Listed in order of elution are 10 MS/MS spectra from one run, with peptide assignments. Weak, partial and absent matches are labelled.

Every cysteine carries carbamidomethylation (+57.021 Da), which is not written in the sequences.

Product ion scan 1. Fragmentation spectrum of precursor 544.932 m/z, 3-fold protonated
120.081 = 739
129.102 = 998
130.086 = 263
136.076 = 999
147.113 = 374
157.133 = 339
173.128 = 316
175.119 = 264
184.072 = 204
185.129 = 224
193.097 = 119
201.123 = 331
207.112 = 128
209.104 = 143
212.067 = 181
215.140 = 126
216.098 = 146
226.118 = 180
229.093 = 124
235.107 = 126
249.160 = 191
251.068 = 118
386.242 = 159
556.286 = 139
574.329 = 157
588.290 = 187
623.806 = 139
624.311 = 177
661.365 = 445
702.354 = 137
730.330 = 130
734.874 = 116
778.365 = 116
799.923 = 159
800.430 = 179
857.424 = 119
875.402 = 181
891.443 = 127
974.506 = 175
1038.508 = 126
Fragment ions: 175.119: y1 +R, 875.402: y7, 185.129: b2 +IA, 157.133: a2, 136.076: Imm-Y
Likeliest peptide: IAGMGSLQHDYDAVR [low, 60%]
Precursor neutral mass: 1631.774 Da

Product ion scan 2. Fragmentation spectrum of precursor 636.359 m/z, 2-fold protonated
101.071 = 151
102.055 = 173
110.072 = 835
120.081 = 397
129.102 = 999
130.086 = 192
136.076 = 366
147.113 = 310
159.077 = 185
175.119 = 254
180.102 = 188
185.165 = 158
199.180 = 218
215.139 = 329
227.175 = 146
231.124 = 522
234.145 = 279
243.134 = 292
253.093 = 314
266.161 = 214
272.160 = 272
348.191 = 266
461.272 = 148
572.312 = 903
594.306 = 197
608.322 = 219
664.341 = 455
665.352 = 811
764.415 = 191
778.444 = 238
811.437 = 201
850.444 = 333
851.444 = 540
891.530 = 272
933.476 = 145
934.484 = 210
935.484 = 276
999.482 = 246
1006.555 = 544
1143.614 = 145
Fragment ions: 147.113: y1 +K, 234.145: y2 +S, 348.191: y3 +N, 461.272: y4 +L, 778.444: y7 +IGF, 891.530: y8 +L, 1006.555: y9 +D, 1143.614: y10 +H, 572.312: y10^2+, 266.161: b2 +KH, 129.102: y1-H2O, 130.086: y1-NH3, 199.180: int LI-CO, 227.175: int LI, 253.093: int HD, 110.072: Imm-H, 120.081: Imm-F
Likeliest peptide: KHDLIGFLNSK [high, 99%]
Mods: none | Matched intensity: 49% | Precursor neutral mass: 1270.703 Da | Stretches of unproven order: I5-F7

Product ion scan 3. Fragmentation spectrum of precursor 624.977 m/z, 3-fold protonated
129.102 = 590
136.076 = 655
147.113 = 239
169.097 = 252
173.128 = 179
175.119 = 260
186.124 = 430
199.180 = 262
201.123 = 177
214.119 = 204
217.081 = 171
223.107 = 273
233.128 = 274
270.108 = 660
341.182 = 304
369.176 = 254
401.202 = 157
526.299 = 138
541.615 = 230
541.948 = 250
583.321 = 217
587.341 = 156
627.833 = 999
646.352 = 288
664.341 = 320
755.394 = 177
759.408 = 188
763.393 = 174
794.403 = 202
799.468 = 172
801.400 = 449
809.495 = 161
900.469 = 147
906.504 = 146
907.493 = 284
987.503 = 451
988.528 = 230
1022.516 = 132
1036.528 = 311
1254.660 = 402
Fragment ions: 175.119: y1 +R, 664.341: y5, 801.400: y6 +H, 401.202: y6^2+, 900.469: y7 +V, 987.503: y8 +S, 1254.660: y11 +PAV, 627.833: y11^2+, 763.393: y14^2+ +GDV, 541.615: y15^3+ +P, 223.107: a2, 270.108: int PGD, 369.176: int PGDV, 136.076: Imm-Y, 541.948: y15^3+ 13C
Likeliest peptide: YSPGDVPAVSVHFENVR [fairly high, 90%]
Mods: none | Matched intensity: 49% | Precursor neutral mass: 1871.909 Da | Stretches of unproven order: Y1-S2, G4-V6, P7-V9, F13-V16

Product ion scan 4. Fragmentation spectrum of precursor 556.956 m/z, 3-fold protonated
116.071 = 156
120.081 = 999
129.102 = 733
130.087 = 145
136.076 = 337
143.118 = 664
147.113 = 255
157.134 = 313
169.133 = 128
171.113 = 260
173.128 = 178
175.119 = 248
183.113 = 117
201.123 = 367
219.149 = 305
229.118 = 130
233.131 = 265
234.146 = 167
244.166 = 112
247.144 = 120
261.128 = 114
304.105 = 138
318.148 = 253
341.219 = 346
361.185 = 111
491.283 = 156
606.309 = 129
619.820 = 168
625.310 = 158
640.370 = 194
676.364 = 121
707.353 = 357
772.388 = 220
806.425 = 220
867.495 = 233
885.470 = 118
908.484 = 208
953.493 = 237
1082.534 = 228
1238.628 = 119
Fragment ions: 147.113: y1 +K, 234.146: y2 +S, 491.283: y4 +KE, 606.309: y5 +D, 707.353: y6 +T, 806.425: y7 +V, 953.493: y8 +F, 1082.534: y9 +E, 1238.628: y11 +GV, 619.820: y11^2+, 676.364: y12^2+ +I, 171.113: b2 +GL, 318.148: b3 +M(ox), 129.102: y1-H2O, 130.087: y1-NH3, 143.118: a2, 173.128: int VT-CO, 183.113: int VT-H2O, 201.123: int VT, 219.149: int FV-CO, 229.118: int VE, 233.131: int LM(ox)-CO, 247.144: int FV, 261.128: int LM(ox), 120.081: Imm-F
Likeliest peptide: GLM(ox)IGVEFVTDKESK [high, 99%]
Mods: oxidation on M3 | Matched intensity: 69% | Precursor neutral mass: 1667.846 Da | Stretches of unproven order: G1-L2, G5-V6, K12-E13

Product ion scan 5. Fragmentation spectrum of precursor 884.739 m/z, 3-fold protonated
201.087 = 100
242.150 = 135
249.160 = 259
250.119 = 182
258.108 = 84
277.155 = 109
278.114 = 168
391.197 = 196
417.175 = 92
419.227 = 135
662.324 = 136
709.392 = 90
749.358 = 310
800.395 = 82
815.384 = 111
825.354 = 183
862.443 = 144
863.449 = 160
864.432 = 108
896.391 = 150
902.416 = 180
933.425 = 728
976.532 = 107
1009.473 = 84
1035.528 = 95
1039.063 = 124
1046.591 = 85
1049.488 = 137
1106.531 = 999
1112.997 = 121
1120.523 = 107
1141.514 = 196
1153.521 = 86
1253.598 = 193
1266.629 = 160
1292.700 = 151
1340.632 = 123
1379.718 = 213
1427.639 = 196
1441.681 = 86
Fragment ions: 815.384: y8, 902.416: y9 +S, 1049.488: y10 +F, 1120.523: y11 +A, 1427.639: y14 +GSY, 933.425: y18^2+, 1112.997: y21^2+ +PFD, 1141.514: y22^2+ +G, 242.150: b3 +LGA, 258.108: int GAE, 417.175: int GPFD
Likeliest peptide: LGAEGPFDPGFHGSYAFSGCTGPAPR [fairly high, 90%]
Mods: only the fixed ones | Matched intensity: 29% | Precursor neutral mass: 2651.195 Da | Stretches of unproven order: L1-A3, P6-D8, P9-H12, G13-Y15, G19-R26

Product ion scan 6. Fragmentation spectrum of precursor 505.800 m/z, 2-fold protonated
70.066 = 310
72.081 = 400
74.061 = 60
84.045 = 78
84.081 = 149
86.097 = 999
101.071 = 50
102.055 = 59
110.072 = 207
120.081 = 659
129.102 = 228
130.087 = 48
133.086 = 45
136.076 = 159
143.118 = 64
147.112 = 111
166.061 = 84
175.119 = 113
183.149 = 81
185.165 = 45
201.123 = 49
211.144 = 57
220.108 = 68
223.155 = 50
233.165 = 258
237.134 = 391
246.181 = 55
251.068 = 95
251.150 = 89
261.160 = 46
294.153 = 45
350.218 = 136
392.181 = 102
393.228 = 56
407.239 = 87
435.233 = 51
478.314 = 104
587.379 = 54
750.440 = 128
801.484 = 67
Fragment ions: 147.112: y1 +K, 246.181: y2 +V, 587.379: y5 +DII, 750.440: y6 +Y, 261.160: b2 +FL, 129.102: y1-H2O, 130.087: y1-NH3, 233.165: a2, 392.181: int LYD, 72.081: Imm-V, 84.081: Imm-K-NH3, 86.097: Imm-L/I, 120.081: Imm-F, 136.076: Imm-Y
Likeliest peptide: FLYDIIVK [high, 99%]
Mods: none | Matched intensity: 57% | Precursor neutral mass: 1009.585 Da | Stretches of unproven order: F1-L2, D4-I6

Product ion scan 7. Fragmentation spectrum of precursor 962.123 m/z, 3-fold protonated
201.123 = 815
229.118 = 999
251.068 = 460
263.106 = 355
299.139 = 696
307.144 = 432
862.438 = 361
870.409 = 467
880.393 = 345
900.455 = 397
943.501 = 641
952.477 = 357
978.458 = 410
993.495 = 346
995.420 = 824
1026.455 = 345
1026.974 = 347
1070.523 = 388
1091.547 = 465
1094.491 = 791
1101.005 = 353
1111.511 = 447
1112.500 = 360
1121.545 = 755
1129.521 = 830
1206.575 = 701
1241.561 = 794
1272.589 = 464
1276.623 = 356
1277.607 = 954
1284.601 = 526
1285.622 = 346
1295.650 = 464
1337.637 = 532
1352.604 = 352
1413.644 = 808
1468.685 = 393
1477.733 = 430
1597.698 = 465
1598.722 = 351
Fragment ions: 870.409: y7, 1413.644: y12, 1101.005: y19^2+, 1129.521: y20^2+ +G, 229.118: b2 +VE, 1112.500: b11, 1094.491: b11-H2O, 1241.561: b12-H2O, 201.123: a2
Likeliest peptide: VEIDGLGPDDTFLVGKENDFTVDCTK [low, 60%]
Precursor neutral mass: 2883.347 Da
Probably mixed in: VFEASLADLQNDEVAFR, charge 2, m/z 962.48; its peaks: 978.458: y8, 1091.547: y9, 1206.575: y10, 1277.607: y11, 1477.733: y13

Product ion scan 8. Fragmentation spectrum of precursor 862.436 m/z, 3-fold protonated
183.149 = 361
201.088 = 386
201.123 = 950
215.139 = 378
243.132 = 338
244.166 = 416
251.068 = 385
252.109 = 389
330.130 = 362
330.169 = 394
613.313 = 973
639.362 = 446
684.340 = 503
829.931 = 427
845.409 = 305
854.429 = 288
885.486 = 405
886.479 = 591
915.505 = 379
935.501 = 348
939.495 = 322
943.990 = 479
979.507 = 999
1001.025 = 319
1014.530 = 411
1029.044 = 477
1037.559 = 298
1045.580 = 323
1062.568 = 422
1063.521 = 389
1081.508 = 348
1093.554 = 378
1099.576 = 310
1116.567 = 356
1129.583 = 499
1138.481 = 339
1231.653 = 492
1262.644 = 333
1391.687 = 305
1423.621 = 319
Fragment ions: 639.362: y6, 915.505: y8 +YL, 1062.568: y9 +F, 1262.644: y11 +EA, 1391.687: y12 +E, 252.109: b2 +NH, 1081.508: b10, 1116.567: y10-NH3
Likeliest peptide: NHGIVICGETIEEAFYLAHNAVK [fairly high, 90%]
Mods: only the fixed ones | Matched intensity: 17% | Precursor neutral mass: 2584.286 Da | Stretches of unproven order: N1-H2, G3-T10, E13-A14, Y16-L17, A18-K23

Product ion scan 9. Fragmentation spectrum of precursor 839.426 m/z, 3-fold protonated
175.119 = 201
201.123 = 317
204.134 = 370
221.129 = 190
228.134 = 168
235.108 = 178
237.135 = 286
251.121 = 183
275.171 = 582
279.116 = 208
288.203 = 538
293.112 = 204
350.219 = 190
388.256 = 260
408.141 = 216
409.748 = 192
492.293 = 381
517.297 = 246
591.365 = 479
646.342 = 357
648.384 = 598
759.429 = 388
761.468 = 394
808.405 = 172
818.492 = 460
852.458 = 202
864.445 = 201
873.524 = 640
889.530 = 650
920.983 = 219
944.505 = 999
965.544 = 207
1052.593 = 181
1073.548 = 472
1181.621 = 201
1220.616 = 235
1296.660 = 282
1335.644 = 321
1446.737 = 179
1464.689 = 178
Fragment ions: 204.134: y2 +GK, 275.171: y3 +A, 388.256: y4 +I, 517.297: y5 +E, 646.342: y6 +E, 759.429: y7 +L, 944.505: y9 +GQ, 1073.548: y10 +E, 1220.616: y11 +F, 1335.644: y12 +D, 1464.689: y13 +E, 237.135: b2 +VH, 350.219: b3 +I, 492.293: b5 +AA, 591.365: b6 +V, 648.384: b7 +G, 761.468: b8 +I, 818.492: b9 +G, 409.748: b9^2+, 889.530: b10 +A, 1052.593: b11 +Y, 1296.660: b13 +ED, 228.134: int AVG, 235.108: int AY, 293.112: int YE, 408.141: int YED
Likeliest peptide: VHIAAVGIGAYEDFEGQLEEIAGK [high, 99%]
Mods: none | Matched intensity: 72% | Precursor neutral mass: 2515.256 Da | Stretches of unproven order: V1-H2, G16-Q17, G23-K24

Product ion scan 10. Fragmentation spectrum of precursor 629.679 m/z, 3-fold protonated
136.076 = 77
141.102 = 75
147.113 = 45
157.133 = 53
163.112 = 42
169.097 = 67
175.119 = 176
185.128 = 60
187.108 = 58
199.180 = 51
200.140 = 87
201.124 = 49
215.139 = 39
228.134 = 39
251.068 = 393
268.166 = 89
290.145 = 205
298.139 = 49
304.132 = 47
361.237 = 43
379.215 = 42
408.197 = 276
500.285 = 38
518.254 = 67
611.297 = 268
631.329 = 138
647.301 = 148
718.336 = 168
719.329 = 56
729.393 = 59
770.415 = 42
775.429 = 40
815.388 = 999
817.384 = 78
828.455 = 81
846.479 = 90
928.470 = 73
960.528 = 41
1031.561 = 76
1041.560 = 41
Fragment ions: 175.119: y1 +R, 290.145: y2 +D, 518.254: y4 +LD, 647.301: y5 +E, 718.336: y6 +A, 815.388: y7 +P, 408.197: y7^2+, 928.470: y8 +L, 1041.560: y9 +L, 187.108: b2 +VS, 775.429: b8, 846.479: b9 +A, 169.097: b2-H2O, 268.166: b3-H2O, 828.455: b9-H2O, 157.133: int AL-CO, 185.128: int AL, 298.139: int PAE
Likeliest peptide: VSVIFATGALLPAELDDR [high, 99%]
Mods: none | Matched intensity: 60% | Precursor neutral mass: 1886.015 Da | Stretches of unproven order: V1-S2, V3-G8, L15-D16

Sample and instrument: The biological material was derived from Pocillopora acuta. Pools of 10 larvae extracted with TFA and neutralised with Tris, reduced (TCEP), alkylated (chloroacetamide), trypsin-digested and C18-desalted. NanoLC on CSH C18 with a 45 min gradient, Q Exactive HF, positive ESI, Top20 DDA. The protein sample was treated with trypsin for digestion. Spectra were recorded on Q Exactive HF using HCD fragmentation.